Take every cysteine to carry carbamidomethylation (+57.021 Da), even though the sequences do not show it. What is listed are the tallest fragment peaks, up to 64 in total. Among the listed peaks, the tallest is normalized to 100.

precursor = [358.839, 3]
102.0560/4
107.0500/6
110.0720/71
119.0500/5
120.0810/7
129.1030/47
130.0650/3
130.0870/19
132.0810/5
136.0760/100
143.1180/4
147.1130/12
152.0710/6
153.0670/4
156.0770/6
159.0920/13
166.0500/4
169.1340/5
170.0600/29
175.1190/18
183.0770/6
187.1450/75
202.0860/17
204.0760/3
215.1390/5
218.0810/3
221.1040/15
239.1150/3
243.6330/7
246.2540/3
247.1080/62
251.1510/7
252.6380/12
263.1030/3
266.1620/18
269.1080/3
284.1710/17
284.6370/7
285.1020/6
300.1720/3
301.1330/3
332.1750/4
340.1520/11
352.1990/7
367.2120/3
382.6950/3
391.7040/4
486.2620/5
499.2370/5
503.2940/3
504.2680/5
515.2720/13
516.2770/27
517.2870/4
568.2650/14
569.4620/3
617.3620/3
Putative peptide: EYTIHM(+15.99)HK (95%)
Explained intensity: 46%
Backbone bonds with an ion: 4 of 7
Protein's organism: Neurospora crassa
Observed mass: 1073.495 Da
Identified fragments:
  136.08 Imm-Y
  110.07 Imm-H
  129.10 y1-18
  130.09 y1-17
  266.16 y2-18
  284.17 y2
  568.27 y4
  252.64 y4-64^2
  147.11 y1
  284.64 y4^2
  352.20 int(TIH)
  499.24 int(TIHM(+15.99))
  504.27 y4-64
  391.70 y6^2
  102.06 a1
  382.70 y6-18^2
  367.21 y3-64

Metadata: Source species: Neurospora crassa. For digestion, trypsin was used. Note that the instrument was Q Exactive.